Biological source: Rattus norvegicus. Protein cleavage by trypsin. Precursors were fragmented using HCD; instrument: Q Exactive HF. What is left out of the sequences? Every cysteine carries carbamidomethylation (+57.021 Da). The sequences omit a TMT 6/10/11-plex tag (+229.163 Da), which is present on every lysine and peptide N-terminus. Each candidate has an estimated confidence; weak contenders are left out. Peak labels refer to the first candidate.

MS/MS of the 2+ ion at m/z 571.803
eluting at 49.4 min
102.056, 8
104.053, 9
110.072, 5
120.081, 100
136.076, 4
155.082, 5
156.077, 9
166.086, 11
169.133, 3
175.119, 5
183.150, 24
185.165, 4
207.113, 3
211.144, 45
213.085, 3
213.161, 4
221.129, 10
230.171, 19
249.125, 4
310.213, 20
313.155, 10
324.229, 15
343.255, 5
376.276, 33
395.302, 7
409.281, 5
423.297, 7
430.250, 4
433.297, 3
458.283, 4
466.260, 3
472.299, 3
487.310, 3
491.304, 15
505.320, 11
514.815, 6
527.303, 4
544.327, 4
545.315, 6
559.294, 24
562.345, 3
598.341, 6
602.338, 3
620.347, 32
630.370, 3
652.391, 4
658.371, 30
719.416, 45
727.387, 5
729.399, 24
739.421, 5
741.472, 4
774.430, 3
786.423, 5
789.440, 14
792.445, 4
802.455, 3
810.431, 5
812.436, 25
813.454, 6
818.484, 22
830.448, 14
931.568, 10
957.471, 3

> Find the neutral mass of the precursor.
(m/z − 1.00728) × 2 = 1141.591 Da.

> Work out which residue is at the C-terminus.
Phenylalanine, symbol F.

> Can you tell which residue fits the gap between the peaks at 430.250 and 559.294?
Measured gap 129.044 versus residue mass 129.043: a match to glutamate (E).

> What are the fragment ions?
166.086 y1 +F; 313.155 y2 +F; 430.250 b2 +AE; 559.294 b3 +E; 729.399 b5 +VA; 830.448 b6 +T; 812.436 b6-H2O; 802.455 a6; 102.056 imm E; 120.081 imm F; 230.171 tag ion

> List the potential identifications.
AEEVATFF
Reliability: 0.99

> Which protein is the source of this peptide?
DNA topoisomerase 1 (Top1, Q9WUL0), residues 255 to 262 (shared; other genes: 1).

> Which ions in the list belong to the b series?
b2, b3, b5 and b6.

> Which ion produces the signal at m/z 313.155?
Identity of m/z 313.155: y2 - the last 2 residues (FF), charge 1+.

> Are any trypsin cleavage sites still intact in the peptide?
No missed cleavages.